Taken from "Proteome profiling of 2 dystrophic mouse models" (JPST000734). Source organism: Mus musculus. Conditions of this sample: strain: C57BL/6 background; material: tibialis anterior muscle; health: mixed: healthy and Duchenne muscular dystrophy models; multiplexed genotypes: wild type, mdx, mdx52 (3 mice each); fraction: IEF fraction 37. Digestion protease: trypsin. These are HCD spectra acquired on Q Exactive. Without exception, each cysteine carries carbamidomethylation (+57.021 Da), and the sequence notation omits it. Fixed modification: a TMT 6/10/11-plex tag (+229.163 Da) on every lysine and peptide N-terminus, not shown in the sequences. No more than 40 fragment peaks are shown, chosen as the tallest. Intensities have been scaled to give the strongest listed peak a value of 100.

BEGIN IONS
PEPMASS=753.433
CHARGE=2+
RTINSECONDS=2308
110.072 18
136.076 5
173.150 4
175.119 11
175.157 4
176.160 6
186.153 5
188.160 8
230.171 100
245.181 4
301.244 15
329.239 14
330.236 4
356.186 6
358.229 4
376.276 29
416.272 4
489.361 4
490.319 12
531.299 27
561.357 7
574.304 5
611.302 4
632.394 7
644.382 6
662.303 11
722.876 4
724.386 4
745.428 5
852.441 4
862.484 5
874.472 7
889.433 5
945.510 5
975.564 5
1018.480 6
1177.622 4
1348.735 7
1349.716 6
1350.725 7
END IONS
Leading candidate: VSDLTQ[+0.9840]AANK (prob. 0.99)
Mods: deamidation on Q6
Molecular formula: C59[13C]8H114N14[15N]2O22
Matched intensity: 63%
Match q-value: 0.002
Protein: Desmin (Des, P31001)
Position in protein: 299-308
Measured neutral mass: 1504.851 Da
Assignments: 376.28: y1+, 490.32: y2+, 561.36: y3+, 632.39: y4+, 862.48: y6+, 975.56: y7+, 1177.62: y9+, 329.24: b1+, 416.27: b2+, 531.30: b3+, 644.38: b4+, 745.43: b5+, 874.47: b6+, 945.51: b7+, 301.24: a1+, 230.17: tag ion